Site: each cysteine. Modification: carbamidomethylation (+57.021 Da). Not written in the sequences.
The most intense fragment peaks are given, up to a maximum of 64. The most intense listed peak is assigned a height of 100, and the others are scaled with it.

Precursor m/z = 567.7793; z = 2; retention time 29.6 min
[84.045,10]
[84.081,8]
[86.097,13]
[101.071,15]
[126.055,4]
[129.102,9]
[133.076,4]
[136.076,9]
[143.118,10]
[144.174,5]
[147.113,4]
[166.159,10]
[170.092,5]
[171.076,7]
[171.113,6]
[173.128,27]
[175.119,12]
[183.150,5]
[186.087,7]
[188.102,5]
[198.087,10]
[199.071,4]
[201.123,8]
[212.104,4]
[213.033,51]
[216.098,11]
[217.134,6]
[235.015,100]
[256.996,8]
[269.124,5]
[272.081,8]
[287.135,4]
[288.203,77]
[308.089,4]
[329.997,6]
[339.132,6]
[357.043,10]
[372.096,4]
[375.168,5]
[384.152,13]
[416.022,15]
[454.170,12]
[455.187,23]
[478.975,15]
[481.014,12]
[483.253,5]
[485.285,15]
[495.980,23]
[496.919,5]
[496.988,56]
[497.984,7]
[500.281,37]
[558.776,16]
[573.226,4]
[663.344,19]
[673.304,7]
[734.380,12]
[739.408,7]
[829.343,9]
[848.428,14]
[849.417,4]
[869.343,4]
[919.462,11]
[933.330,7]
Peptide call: QSANAYPDLR
Estimated confidence: 99%
Other candidates: none
Calculated mass: 1133.5465 Da; Error: -2.2 ppm; Bond coverage: 7 of 9; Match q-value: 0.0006; Source protein: Vitamin K-dependent protein S (Pros1, Q08761); Location: 102-111; Taxon: Mus musculus; Precursor neutral mass: 1133.544 Da
Peak annotations: {"imm(Q-NH3)": 84.045, "imm(L/I)": 86.097, "a1": 101.071, "imm(Y)": 136.076, "y1": 175.119, "a2": 188.102, "b2-H2O": 198.087, "b2-NH3": 199.071, "b2": 216.098, "b3-H2O": 269.124, "b3": 287.135, "y2": 288.203, "b4-NH3": 384.152, "b5-NH3": 455.187, "y4-NH3": 483.253, "y4": 500.281, "parent-H2O^2+": 558.776, "y5": 663.344, "y6": 734.380, "b8-H2O": 829.343, "y7": 848.428, "y8": 919.462}

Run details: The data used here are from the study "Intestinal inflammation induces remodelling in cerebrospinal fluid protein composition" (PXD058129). Sampled organism(s): Mus musculus. Conditions of this sample: material: cerebrospinal fluid; extract: ENRICH-iST bead enrichment. Peptides were produced with trypsin as the protease. The instrument used was Q Exactive.